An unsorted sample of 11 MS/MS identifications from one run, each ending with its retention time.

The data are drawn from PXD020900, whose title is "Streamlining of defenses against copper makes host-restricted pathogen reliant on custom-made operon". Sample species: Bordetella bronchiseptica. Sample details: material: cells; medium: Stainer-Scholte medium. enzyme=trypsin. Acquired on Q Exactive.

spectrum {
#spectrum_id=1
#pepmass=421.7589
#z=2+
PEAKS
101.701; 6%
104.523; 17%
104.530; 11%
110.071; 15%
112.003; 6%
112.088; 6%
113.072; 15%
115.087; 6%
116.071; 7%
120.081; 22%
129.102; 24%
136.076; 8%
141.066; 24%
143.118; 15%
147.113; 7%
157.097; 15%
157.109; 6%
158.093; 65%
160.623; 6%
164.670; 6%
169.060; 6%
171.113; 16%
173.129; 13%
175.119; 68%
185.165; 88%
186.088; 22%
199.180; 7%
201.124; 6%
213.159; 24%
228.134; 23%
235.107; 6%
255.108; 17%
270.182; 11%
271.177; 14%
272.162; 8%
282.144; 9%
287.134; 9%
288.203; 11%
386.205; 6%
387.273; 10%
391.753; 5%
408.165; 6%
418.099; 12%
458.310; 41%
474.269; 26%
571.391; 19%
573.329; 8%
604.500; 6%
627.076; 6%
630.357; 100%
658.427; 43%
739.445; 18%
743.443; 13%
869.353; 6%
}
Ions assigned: R-NH3 immonium at 112.088; GV-CO internal at 129.102; LG-CO internal at 143.118; GV internal at 157.097; y1-H2O at 157.109; y1-NH3 at 158.093; LG internal at 171.113; y1 at 175.119; a2 at 185.165; b2 at 213.159; GVA internal at 228.134; b3 at 270.182; y2-NH3 at 287.134; y3-NH3 at 386.205; y4 at 474.269; y5 at 573.329; y6 at 630.357; y7 at 743.443
Interpretation: VLGVAVER
Confidence in the match: 0.98
Alternatives: none
Probably mixed in: NASIAVLR, 2+, precursor 422.26. Ions: b2 at 186.088; y2 at 288.203; y3 at 387.273; y4 at 458.310; y5 at 571.391; y6 at 658.427
RT: 85.7 min

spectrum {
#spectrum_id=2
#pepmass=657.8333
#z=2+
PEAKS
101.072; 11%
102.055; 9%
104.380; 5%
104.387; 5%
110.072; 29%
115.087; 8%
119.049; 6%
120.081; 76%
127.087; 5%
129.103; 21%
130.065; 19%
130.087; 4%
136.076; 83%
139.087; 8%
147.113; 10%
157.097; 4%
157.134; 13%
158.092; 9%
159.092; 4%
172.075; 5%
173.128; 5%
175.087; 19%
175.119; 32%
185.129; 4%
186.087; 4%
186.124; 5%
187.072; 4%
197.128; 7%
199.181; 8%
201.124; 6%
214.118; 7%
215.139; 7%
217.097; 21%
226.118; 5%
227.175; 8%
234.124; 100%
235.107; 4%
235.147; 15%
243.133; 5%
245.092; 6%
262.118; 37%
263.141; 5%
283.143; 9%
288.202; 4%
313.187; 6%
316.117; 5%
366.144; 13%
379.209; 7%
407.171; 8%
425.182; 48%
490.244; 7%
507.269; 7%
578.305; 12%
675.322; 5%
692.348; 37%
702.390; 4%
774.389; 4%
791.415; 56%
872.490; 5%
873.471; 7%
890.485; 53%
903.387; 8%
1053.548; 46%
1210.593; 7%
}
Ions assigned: Q immonium at 101.072; F immonium at 120.081; Y immonium at 136.076; y1-NH3 at 158.092; y1 at 175.119; NA internal at 186.087; VN-CO internal at 186.124; VN internal at 214.118; a2 at 234.124; YV-CO internal at 235.147; b2-NH3 at 245.092; b2 at 262.118; YV internal at 263.141; VVN internal at 313.187; y3 at 379.209; b3-H2O at 407.171; b3 at 425.182; y4-NH3 at 490.244; y4 at 507.269; y5 at 578.305; y6-NH3 at 675.322; y6 at 692.348; y7-NH3 at 774.389; y7 at 791.415; y8 at 890.485; y9 at 1053.548
Interpretation: NFYVVNAQGFR
Confidence in the match: 0.99
Alternatives: none
RT: 150.1 min

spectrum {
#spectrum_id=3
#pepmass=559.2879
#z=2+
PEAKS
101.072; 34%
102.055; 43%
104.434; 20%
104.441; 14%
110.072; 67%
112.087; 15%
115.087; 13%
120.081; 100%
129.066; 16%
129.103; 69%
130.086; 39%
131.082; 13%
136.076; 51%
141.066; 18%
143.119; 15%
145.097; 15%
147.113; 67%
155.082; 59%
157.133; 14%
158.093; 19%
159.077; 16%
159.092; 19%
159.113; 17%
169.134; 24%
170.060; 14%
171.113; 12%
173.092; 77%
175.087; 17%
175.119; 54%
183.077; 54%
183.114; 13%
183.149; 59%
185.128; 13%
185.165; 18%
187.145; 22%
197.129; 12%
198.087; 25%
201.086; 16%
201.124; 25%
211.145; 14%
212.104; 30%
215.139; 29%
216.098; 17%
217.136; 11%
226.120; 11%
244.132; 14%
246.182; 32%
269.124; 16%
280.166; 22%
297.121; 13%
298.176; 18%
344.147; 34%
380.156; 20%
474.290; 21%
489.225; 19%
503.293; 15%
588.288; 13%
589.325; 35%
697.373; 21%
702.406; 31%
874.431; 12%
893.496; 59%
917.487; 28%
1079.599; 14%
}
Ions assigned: a1 at 102.055; y1-H2O at 129.103; y1-NH3 at 130.086; y1 at 147.113; a2 at 173.092; b2-H2O at 183.077; GGT-H2O internal at 198.087; b2 at 201.086; GGT internal at 216.098; y2 at 246.182; b4-H2O at 297.121; LDD internal at 344.147; y4 at 474.290; y5 at 589.325; y6 at 702.406; y9 at 917.487
Interpretation: EAGGTLDDIVK
Confidence in the match: 0.99
Alternatives: none
RT: 112.4 min

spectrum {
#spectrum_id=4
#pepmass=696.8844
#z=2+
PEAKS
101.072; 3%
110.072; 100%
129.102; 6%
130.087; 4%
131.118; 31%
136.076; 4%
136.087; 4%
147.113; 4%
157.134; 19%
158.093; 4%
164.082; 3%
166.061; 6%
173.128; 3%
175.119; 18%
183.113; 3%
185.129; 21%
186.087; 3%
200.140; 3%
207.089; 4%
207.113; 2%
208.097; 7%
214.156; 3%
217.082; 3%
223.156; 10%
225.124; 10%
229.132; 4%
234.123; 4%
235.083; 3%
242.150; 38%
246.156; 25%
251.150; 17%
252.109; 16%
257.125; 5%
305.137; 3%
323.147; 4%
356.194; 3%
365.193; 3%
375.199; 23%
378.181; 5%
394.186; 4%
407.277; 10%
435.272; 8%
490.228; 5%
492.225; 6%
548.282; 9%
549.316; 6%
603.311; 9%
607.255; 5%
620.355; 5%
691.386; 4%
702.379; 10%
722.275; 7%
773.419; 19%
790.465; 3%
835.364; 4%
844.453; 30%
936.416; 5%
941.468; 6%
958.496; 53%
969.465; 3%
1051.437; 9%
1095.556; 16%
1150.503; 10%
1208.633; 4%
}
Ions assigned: H immonium at 110.072; a2 at 157.134; y1-NH3 at 158.093; y1 at 175.119; b2 at 185.129; NA internal at 186.087; LH-CO internal at 223.156; y2-NH3 at 229.132; AAV internal at 242.150; y2 at 246.156; LH internal at 251.150; HN internal at 252.109; NAA internal at 257.125; HNA internal at 323.147; NAAV internal at 356.194; LHN internal at 365.193; y3 at 375.199; HNAA internal at 394.186; a4 at 407.277; b4 at 435.272; y4 at 490.228; y10++ at 548.282; b5 at 549.316; y5 at 603.311; b6 at 620.355; b7 at 691.386; y6 at 702.379; y7 at 773.419; b8 at 790.465; y8 at 844.453; y9-NH3 at 941.468; y9 at 958.496; y10 at 1095.556; y11 at 1208.633
Interpretation: ALLHNAAVIDEAR
Confidence in the match: 0.99
Alternatives: none
RT: 96.2 min

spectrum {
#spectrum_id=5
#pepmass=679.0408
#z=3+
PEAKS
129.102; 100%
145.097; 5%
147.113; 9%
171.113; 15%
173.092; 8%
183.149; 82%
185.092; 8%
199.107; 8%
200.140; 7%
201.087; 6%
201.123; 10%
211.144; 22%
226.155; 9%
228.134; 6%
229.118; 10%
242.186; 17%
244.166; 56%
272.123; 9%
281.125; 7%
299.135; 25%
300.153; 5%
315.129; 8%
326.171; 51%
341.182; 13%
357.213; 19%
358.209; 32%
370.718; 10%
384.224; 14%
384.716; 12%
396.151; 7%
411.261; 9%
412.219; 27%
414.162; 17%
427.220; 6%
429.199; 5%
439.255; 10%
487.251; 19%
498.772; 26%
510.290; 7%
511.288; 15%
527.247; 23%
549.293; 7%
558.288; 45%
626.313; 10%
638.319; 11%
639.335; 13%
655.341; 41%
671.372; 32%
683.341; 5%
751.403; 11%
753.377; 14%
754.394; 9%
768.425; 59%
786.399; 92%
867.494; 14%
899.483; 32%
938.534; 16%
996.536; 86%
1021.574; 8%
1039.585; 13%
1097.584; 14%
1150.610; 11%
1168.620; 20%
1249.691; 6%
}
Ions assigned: y1-H2O at 129.102; AT-CO internal at 145.097; y1 at 147.113; VA internal at 171.113; AT internal at 173.092; PI-CO internal at 183.149; PS internal at 185.092; TP internal at 199.107; NI-CO internal at 200.140; AE internal at 201.087; ID-CO internal at 201.123; PI internal at 211.144; y2-H2O at 226.155; NI internal at 228.134; ID internal at 229.118; b2 at 242.186; y2 at 244.166; PSN-H2O internal at 281.125; PSN internal at 299.135; DIA internal at 300.153; AEN internal at 315.129; PID internal at 326.171; y3-NH3 at 341.182; b3 at 357.213; y3 at 358.209; b7++ at 384.716; PSNI internal at 412.219; DPSN internal at 414.162; TPID internal at 427.220; DIAE internal at 429.199; PIDI internal at 439.255; y4 at 487.251; y9++ at 498.772; PIDIA internal at 510.290; b10-H2O++ at 511.288; y10++ at 549.293; y5 at 558.288; b6-NH3 at 638.319; PIDIAE internal at 639.335; b6 at 655.341; y6 at 671.372; b7-NH3 at 751.403; b7 at 768.425; y7 at 786.399; b8 at 867.494; y8 at 899.483; b9 at 938.534; y9 at 996.536; b10-H2O at 1021.574; b10 at 1039.585; y10 at 1097.584; y11-H2O at 1150.610; y11 at 1168.620
Interpretation: LKDPSNIVATPIDIAENPK
Confidence in the match: 0.99
Alternatives: none
RT: 164.0 min

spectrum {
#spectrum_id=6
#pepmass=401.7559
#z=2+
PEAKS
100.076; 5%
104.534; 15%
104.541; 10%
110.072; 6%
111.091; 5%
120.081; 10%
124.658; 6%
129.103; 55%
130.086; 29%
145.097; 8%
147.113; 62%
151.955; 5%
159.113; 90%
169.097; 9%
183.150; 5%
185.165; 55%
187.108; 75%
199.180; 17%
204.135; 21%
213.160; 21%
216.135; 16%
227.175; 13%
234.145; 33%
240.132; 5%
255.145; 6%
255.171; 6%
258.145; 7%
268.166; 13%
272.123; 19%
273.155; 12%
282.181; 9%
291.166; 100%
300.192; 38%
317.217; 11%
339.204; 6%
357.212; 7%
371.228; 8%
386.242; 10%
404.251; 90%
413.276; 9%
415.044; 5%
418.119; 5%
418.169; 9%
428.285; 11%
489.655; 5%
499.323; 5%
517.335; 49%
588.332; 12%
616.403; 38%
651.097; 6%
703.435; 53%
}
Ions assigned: y1-H2O at 129.103; y1-NH3 at 130.086; y1 at 147.113; a2 at 159.113; b2-H2O at 169.097; VI-CO internal at 185.165; b2 at 187.108; IL-CO internal at 199.180; VI internal at 213.160; y2-H2O at 216.135; IL internal at 227.175; y2 at 234.145; LGS-H2O internal at 240.132; LGS internal at 258.145; b3-H2O at 268.166; y3-H2O at 273.155; y3 at 291.166; y6-NH3++ at 300.192; ILGS internal at 371.228; y4-H2O at 386.242; y4 at 404.251; SVIL internal at 413.276; y5-H2O at 499.323; y5 at 517.335; y6 at 616.403; y7 at 703.435
Interpretation: VSVILGSK
Confidence in the match: 0.99
Alternatives: none
RT: 81.0 min

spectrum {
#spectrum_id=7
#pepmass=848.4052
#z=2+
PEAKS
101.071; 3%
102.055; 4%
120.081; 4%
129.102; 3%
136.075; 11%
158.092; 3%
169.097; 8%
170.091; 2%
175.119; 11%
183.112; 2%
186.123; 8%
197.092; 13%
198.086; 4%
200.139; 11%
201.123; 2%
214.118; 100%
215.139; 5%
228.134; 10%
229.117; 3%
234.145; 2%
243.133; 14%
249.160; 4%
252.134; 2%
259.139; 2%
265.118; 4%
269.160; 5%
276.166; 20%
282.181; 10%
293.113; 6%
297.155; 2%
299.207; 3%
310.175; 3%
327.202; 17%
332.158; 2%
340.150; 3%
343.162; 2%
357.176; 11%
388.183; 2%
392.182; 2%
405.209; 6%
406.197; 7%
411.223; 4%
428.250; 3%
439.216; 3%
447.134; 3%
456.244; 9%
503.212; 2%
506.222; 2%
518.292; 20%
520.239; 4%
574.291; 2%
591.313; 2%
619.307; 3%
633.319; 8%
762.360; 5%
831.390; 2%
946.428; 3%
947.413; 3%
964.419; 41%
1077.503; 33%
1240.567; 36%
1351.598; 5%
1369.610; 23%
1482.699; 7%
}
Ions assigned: E immonium at 102.055; Y immonium at 136.075; y1-NH3 at 158.092; y1 at 175.119; a2 at 186.123; b2-NH3 at 197.092; NI-CO internal at 200.139; ID-CO internal at 201.123; b2 at 214.118; IE-CO internal at 215.139; NI internal at 228.134; ID internal at 229.117; IE internal at 243.133; y2-NH3 at 259.139; EY-CO internal at 265.118; y2 at 276.166; EY internal at 293.113; a3 at 299.207; b3-NH3 at 310.175; b3 at 327.202; NIE internal at 357.176; y3-NH3 at 388.183; YID internal at 392.182; y3 at 405.209; IEY internal at 406.197; a4 at 428.250; b4-NH3 at 439.216; DSED internal at 447.134; b4 at 456.244; y4 at 518.292; NIEY internal at 520.239; a5 at 591.313; b5 at 619.307; y5 at 633.319; y6 at 762.360; y7-H2O at 831.390; y8 at 964.419; y9 at 1077.503; y10 at 1240.567; y11-H2O at 1351.598; y11 at 1369.610; y12 at 1482.699
Interpretation: VNIEYIDSEDIETR
Confidence in the match: 0.99
Alternatives: none
RT: 159.0 min

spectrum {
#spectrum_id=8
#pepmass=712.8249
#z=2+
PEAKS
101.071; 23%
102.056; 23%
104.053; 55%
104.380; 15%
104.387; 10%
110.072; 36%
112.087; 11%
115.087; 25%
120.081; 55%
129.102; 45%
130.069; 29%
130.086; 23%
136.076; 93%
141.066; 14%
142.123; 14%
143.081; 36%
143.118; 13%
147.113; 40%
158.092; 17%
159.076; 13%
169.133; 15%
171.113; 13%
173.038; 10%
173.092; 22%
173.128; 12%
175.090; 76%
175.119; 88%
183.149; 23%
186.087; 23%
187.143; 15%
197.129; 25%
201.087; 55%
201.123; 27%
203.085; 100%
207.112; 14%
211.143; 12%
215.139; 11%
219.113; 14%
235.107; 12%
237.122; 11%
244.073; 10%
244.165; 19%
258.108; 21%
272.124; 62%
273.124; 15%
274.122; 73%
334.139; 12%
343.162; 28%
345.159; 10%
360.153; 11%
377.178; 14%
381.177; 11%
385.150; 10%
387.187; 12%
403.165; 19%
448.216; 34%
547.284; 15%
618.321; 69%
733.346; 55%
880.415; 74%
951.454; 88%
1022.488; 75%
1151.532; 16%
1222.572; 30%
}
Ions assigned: E immonium at 102.056; M immonium at 104.053; R-NH3 immonium at 112.087; AA-CO internal at 115.087; F immonium at 120.081; AS-H2O internal at 141.066; AA internal at 143.081; AV-CO internal at 143.118; y1-NH3 at 158.092; AS internal at 159.076; AV internal at 171.113; AE-CO internal at 173.092; a2 at 175.090; y1 at 175.119; AE internal at 201.087; b2 at 203.085; AF internal at 219.113; AAE internal at 272.124; b3 at 274.122; AFD internal at 334.139; AAEA internal at 343.162; y3-NH3 at 360.153; y3 at 377.178; b4-H2O at 385.150; b4 at 403.165; y4 at 448.216; y5 at 547.284; y6 at 618.321; y7 at 733.346; y8 at 880.415; y9 at 951.454; y10 at 1022.488; y11 at 1151.532; y12 at 1222.572
Interpretation: MAAEAAFDAVASDR
Confidence in the match: 0.99
Alternatives: none
RT: 144.3 min

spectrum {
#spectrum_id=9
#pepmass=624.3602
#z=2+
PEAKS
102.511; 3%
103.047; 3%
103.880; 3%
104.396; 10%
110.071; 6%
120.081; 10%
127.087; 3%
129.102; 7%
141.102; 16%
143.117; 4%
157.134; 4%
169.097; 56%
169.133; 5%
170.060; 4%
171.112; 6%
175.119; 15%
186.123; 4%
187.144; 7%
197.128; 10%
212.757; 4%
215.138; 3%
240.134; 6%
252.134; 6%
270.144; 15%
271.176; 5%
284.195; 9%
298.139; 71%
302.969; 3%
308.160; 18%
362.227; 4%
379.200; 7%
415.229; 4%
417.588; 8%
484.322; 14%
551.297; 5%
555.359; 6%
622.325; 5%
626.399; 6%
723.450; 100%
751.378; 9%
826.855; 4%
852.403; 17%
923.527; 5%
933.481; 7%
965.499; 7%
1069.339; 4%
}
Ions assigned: y1 at 175.119; PAA internal at 240.134; y2-NH3 at 271.176; PAE internal at 298.139; b3-NH3 at 308.160; y7++ at 362.227; b4-NH3 at 379.200; y4 at 484.322; y5 at 555.359; b6 at 622.325; y6 at 626.399; y7 at 723.450; y9 at 923.527
Interpretation: QVPAEPAAPVLR
Confidence in the match: 0.99
Alternatives: none
RT: 180.0 min

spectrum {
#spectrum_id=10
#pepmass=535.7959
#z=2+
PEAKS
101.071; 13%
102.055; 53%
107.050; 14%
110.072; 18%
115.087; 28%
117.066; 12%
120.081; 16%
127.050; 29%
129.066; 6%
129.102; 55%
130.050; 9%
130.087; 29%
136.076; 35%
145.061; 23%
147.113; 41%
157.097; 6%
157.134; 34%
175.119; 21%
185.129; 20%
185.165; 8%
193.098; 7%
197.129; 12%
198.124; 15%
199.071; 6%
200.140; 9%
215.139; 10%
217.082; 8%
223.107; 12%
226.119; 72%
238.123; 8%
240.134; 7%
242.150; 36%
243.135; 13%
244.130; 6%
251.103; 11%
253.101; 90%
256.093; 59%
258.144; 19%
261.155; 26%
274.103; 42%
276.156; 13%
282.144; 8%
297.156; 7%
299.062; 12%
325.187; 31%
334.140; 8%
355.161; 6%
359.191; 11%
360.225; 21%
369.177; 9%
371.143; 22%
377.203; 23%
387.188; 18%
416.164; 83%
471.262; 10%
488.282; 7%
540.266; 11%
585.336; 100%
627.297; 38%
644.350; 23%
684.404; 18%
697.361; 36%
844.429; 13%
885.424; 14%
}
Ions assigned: Q immonium at 101.071; E immonium at 102.055; a2 at 117.066; b2-H2O at 127.050; y1-H2O at 129.102; y1-NH3 at 130.087; b2 at 145.061; y1 at 147.113; y2-NH3 at 244.130; b3-H2O at 256.093; y2 at 261.155; b3 at 274.103; VPQ internal at 325.187; a4 at 359.191; y3 at 360.225; b4-H2O at 369.177; b4 at 387.188; y4 at 488.282; y5 at 585.336; y6 at 684.404
Interpretation: GSELVPQVNK
Confidence in the match: 0.99
Alternatives: none
RT: 84.6 min

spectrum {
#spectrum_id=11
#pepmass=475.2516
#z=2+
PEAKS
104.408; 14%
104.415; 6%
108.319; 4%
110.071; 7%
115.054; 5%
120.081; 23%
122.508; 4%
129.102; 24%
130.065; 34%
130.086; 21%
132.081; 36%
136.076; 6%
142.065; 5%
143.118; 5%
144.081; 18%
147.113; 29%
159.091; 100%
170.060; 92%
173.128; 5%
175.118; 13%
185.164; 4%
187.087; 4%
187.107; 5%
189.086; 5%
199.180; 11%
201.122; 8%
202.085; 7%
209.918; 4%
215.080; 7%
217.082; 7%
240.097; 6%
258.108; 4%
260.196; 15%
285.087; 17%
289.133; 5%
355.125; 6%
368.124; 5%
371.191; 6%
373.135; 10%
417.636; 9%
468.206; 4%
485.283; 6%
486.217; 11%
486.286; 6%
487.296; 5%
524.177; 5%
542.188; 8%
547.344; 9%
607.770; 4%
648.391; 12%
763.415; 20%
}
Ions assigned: y1-H2O at 129.102; y1-NH3 at 130.086; y1 at 147.113; W immonium at 159.091; y2 at 260.196; y5 at 547.344; y6 at 648.391; y7 at 763.415
Interpretation: WDTSSLIK
Confidence in the match: 0.99
Alternatives: none
RT: 134.7 min